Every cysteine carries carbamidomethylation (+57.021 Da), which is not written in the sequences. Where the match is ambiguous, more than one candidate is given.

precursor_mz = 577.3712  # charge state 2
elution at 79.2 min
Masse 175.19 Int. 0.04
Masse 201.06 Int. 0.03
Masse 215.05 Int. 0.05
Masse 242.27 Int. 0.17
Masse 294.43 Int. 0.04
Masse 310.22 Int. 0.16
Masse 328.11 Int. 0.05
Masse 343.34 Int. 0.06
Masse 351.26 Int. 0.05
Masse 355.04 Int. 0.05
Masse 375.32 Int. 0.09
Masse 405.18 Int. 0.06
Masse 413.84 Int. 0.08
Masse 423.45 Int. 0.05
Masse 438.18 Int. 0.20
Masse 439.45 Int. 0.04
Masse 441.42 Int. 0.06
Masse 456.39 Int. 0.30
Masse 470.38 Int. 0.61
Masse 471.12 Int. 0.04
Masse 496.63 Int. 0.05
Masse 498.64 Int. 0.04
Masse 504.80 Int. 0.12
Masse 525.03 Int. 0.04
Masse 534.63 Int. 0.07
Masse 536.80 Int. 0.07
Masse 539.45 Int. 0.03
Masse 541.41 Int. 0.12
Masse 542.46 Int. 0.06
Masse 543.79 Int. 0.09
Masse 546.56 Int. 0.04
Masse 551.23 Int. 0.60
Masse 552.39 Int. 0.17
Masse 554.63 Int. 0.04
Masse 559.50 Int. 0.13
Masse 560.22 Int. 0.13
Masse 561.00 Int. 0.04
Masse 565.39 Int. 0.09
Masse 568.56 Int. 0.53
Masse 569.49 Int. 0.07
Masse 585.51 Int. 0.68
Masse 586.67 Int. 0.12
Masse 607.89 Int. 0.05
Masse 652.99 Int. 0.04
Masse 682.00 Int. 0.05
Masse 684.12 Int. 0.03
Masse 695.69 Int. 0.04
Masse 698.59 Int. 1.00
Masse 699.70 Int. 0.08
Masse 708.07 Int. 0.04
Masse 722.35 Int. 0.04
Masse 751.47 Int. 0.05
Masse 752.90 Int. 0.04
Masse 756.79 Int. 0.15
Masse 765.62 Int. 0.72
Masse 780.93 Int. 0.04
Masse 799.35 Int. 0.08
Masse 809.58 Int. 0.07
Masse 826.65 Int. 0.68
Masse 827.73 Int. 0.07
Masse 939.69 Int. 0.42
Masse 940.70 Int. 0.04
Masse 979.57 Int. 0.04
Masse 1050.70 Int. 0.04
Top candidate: LTLQLPLTVR
Certainty: 99%
Mods: none; Calculated monoisotopic mass: 1152.7230 Da; Mass error: +4.2 ppm; Explained intensity: 54%; Bond coverage: 6 of 9; Protein's organism: Phaseolus vulgaris; Order not fixed by the main ion series: L1-T2, P6-L7, T8-V9
Identified fragments:
698.59	y(6)
826.65	y(7)
585.51	y(5)
470.38	y(8)++ or y(4)-H2O
568.56	p-H2O++
939.69	y(8)
456.39	b(4)
310.22	b(3)-H2O
586.67	y(5) 13C
375.32	y(3)
413.84	y(7)++
699.70	y(6) 13C
809.58	y(7)-NH3
827.73	y(7) 13C
175.19	y(1)
439.45	b(4)-NH3
940.70	y(8) 13C
979.57	b(9)

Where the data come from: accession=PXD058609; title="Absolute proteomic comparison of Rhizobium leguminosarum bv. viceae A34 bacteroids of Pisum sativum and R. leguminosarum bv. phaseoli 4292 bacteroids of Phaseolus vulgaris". Experimental condition: material: root nodule bacteroids. Proteins were subjected to digestion with trypsin. Mass spectrometer LTQ Orbitrap, fragmentation CID. Expect fragment mass errors of up to 0.5 m/z.